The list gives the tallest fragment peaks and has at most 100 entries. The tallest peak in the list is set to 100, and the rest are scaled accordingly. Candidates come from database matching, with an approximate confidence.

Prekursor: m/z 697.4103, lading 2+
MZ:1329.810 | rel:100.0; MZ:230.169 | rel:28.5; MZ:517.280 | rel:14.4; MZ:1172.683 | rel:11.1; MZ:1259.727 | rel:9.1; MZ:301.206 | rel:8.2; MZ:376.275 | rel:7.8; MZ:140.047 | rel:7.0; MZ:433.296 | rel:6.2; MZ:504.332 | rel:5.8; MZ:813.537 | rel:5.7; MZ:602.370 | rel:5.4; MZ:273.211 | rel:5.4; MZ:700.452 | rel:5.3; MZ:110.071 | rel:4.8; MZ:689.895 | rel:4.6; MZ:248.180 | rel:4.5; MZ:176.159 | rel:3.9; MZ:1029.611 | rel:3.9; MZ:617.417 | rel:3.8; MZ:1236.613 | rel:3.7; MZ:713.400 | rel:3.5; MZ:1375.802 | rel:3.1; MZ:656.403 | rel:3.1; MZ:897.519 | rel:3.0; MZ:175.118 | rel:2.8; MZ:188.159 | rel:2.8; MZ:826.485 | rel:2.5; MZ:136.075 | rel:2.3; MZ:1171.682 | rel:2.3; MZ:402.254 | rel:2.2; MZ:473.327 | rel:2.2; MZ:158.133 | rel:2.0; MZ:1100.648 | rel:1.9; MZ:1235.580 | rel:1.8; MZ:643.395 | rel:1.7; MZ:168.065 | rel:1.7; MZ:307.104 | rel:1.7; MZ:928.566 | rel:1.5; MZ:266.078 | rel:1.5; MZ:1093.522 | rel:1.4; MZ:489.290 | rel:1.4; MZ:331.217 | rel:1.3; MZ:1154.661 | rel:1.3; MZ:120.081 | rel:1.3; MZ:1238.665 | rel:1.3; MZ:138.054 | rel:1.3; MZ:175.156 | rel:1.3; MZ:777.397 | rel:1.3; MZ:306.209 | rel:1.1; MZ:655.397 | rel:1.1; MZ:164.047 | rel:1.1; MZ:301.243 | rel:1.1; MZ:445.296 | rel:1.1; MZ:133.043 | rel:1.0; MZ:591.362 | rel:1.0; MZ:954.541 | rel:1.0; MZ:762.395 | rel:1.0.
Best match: [TMT6plex]-ATDIM[Oxidation]LAGK[TMT6plex] (confident, 99%)
PTMs: a TMT 6/10/11-plex tag on the N-terminus, oxidation on M5 and a TMT 6/10/11-plex tag on K9 | Precursor error: +0.6 ppm | Backbone bonds with an ion: 7 of 8 | Precursor neutral mass: 1392.806 Da
What each peak is: 230.169: tag ion, 273.211: a1, 301.206: b1, 376.275: y1, 402.254: b2, 433.296: y2, 489.290: a3, 504.332: y3, 517.280: b3, 617.417: y4, 700.452: y5-CH4SO, 713.400: b5-CH4SO, 777.397: b5, 813.537: y6-CH4SO, 826.485: b6-CH4SO, 897.519: b7-CH4SO, 928.566: y7-CH4SO, 954.541: b8-CH4SO, 1029.611: y8-CH4SO

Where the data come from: The sample was obtained from Nematostella vectensis. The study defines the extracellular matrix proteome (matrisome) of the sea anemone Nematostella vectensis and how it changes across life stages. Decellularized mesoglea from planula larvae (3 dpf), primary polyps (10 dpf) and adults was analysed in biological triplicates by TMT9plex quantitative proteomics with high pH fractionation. Recorded for this sample: material: decellularized mesoglea (extracellular matrix). Digestion protease: trypsin. Source instrument: Q Exactive.